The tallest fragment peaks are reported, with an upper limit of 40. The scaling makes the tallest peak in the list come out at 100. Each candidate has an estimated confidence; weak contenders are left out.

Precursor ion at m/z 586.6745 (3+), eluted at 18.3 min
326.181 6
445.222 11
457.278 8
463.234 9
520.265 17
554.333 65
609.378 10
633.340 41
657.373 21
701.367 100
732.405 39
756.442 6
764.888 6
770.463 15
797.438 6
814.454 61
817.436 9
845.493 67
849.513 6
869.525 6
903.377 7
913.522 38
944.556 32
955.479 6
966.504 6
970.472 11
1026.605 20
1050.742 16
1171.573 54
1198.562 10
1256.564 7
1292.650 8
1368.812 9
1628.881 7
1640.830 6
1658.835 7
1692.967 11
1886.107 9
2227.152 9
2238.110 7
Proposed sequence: RLLGNM[Oxidation]IVIVLGHHLG
Probability correct: 99%
Mods: oxidation on M6
Chemical formula: C79H136N24O19S
Share of listed intensity explained: 67%
Backbone bonds with an ion: 9 of 15
Stretches of unproven order: R1-N5, H14-G16
Ions assigned:
y3 +HLG 326.181
y4 +H 463.234
y5 +G 520.265
y6 +L 633.340
y7 +V 732.405
y8 +I 845.493
y9 +V 944.556
b5 554.333
b6 +M[Oxidation] 701.367
b7 +I 814.454
b8 +V 913.522
b8^2 457.278
b9 +I 1026.605
y4-H2O 445.222
b7-NH3 797.438
b8-CH4SO 849.513

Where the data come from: The sample analysed here came from Rattus norvegicus. Recorded for this sample: material: striatal slice releasate; extract: C18 microbead capture. A protease was not used on the sample before the peptides were measured. The instrument used was timsTOF Pro 2.